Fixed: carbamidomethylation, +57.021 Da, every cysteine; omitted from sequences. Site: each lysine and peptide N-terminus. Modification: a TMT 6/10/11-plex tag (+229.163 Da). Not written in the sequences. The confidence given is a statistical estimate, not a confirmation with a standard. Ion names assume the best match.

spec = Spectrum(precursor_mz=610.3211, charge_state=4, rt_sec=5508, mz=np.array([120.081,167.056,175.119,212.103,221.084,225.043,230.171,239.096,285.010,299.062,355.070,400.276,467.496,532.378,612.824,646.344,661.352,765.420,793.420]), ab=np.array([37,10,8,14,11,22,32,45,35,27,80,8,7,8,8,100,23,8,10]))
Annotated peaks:
646.344  b(4)
120.081  immonium F
230.171  tag ion
661.352  y(9)^2
793.420  b(5)
612.824  y(8)^2
532.378  y(2)
400.276  b(2)
765.420  a(5)
Hits:
#1 LGMDFPNLPYLEDGDRK, 90%
Modified residues: only the fixed ones
Precursor mass error: -6.7 ppm
Share of listed intensity explained: 47%
Backbone bonds with an ion: 6 of 16
Source protein: glutathione transferase (gstm.1, Q6PFJ6)
Species: Danio rerio
Neutral mass: 2437.255 Da
Order not shown by the fragments: L1-G2, M3-D4, P6-L8, Y10-D15, R16-K17

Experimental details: The sample material stems from Danio rerio. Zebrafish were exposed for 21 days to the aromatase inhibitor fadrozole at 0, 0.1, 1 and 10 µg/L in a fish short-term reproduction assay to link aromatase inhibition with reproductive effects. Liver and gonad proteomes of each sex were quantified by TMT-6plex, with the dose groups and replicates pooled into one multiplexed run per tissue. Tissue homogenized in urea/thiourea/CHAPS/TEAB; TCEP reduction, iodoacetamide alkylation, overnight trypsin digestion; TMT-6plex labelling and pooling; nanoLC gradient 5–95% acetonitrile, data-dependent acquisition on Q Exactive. The sample: material: testis; time: 21 days exposure. Digestion enzyme: trypsin. For these measurements the instrument was Q Exactive.